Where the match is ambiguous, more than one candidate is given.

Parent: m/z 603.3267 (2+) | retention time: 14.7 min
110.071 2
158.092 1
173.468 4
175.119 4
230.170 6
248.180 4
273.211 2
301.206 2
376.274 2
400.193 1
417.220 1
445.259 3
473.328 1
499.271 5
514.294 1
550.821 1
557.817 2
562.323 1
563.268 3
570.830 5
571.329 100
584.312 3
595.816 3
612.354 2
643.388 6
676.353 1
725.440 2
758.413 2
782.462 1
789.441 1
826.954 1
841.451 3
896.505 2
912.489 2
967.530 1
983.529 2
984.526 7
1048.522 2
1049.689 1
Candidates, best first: {"(+229.16)-AM(+15.99)DLIGGGAR": "high"}
Mods: a TMT 6/10/11-plex tag on the N-terminus and oxidation on M2; Formula: C47[13C]4H89N14[15N]O16S; Calculated monoisotopic mass: 1204.6437 Da; Mass error: -4.0 ppm; Bond coverage: 6 of 9; Source protein: Hedgehog receptor-like protein (CTHT_0043300, G0SAS3); Residues: 184-193; Measured neutral mass: 1204.639 Da
Labelled peaks:
158.092  y1-NH3
175.119  y1
230.170  whole tag
273.211  a1
301.206  b1
400.193  y5-NH3
417.220  y5
499.271  b3-CH4SO
563.268  b3
571.329  prec-CH4SO^2+
612.354  b4-CH4SO
643.388  y7
676.353  b4
725.440  b5-CH4SO
758.413  y8
782.462  b6-CH4SO
789.441  b5
841.451  y9-CH4SO
896.505  b8-CH4SO

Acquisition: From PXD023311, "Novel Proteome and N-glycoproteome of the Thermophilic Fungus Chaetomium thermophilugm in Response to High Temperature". The material is from Thermochaetoides thermophila. Conditions of this sample: strain: CGMCC 3.17990; material: mycelium; medium: CCM medium; time: 3 days growth; temperature: 30, 50 and 55 °C mixed in one TMT set; fraction: 13. Digestion of the proteins employed trypsin. Spectra were acquired by HCD fragmentation; the instrument was Q Exactive Plus.